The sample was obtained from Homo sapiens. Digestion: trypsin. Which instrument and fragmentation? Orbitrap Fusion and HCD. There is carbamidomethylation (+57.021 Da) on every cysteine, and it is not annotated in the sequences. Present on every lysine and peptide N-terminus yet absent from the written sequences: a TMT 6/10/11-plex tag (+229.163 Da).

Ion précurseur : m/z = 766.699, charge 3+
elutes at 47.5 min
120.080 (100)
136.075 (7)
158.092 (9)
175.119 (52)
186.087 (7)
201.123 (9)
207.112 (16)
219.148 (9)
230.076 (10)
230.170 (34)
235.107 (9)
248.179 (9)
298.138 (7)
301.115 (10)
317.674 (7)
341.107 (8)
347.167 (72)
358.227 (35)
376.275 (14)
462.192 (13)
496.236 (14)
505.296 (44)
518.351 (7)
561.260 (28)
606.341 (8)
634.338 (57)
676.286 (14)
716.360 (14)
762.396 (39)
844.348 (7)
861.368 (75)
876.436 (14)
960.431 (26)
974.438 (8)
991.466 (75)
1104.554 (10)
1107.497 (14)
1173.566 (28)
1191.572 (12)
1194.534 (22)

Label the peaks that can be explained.
immonium F = 120.080, y1-NH3 = 158.092, y1 = 175.119, int(GQ) = 186.087, int(LS) = 201.123, int(SF-CO) = 207.112, int(ND) = 230.076, intact tag = 230.170, int(SF) = 235.107, int(GQD) = 301.115, y3 = 347.167, b1 = 358.227, y4 = 462.192, b2 = 505.296, y5 = 561.260, a3 = 606.341, b3 = 634.338, y6 = 676.286, b4 = 762.396, y8-NH3 = 844.348, y8 = 861.368, b5 = 876.436, y9 = 960.431, b6-NH3 = 974.438, b6 = 991.466, b7 = 1104.554, y10 = 1107.497, b8-H2O = 1173.566, b8 = 1191.572, y11 = 1194.534

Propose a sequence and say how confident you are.
QFEQNDLSFVGQDVDGDR
Confidence: very strong, 99%
Other possibilities: none found

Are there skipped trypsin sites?
Missed cleavages: none.

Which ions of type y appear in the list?
y1, y3, y4, y5, y6, y8, y9, y10 and y11.

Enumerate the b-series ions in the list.
b1, b2, b3, b4, b5, b6, b7 and b8.

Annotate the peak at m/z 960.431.
It is y9 at m/z 960.431: the last 9 residues (VGQDVDGDR), charge 1+.